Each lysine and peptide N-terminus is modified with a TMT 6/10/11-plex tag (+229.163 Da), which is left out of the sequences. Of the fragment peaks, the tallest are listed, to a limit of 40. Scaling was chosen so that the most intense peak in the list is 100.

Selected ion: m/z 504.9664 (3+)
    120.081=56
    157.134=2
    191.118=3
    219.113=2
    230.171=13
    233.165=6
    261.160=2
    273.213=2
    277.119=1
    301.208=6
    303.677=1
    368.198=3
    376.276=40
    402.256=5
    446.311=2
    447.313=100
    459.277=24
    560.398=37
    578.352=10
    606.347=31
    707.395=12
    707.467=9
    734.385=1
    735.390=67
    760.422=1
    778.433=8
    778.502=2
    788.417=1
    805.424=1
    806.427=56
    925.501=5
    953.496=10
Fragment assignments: 120.081 is imm(F), 191.118 is internal-AF-CO, 219.113 is internal-AF, 230.171 is tag ion, 233.165 is internal-FL-CO, 261.160 is internal-FL, 273.213 is a1+, 277.119 is internal-FE, 301.208 is b1+, 376.276 is y1+, 402.256 is b2+, 447.313 is y2+, 459.277 is b3+, 560.398 is y3+, 578.352 is a4+, 606.347 is b4+, 707.395 is a5+, 707.467 is y4+, 735.390 is b5+, 778.433 is a6+, 778.502 is y5+, 788.417 is b6-H2O+, 806.427 is b6+, 925.501 is a7+, 953.496 is b7+
Best hit: ATGFEAFLAK [99%]
PTMs: only the fixed ones
Error: +1.3 ppm
Intensity explained: 98%
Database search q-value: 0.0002
Protein: 2-oxoglutarate dehydrogenase, mitochondrial (Ogdh1, A8JNU6)
Protein positions: 256-265
Species: Drosophila melanogaster
Residues the ladder does not order: none

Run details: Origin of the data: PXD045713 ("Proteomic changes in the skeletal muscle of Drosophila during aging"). The sample originates from Drosophila melanogaster. Sample details: run type: fraction series; strain: w1118; material: thorax (skeletal muscle), male; mixed conditions: age 1 week and 8 weeks; fraction: 8. Digested with trypsin. Setup: Orbitrap Fusion, HCD.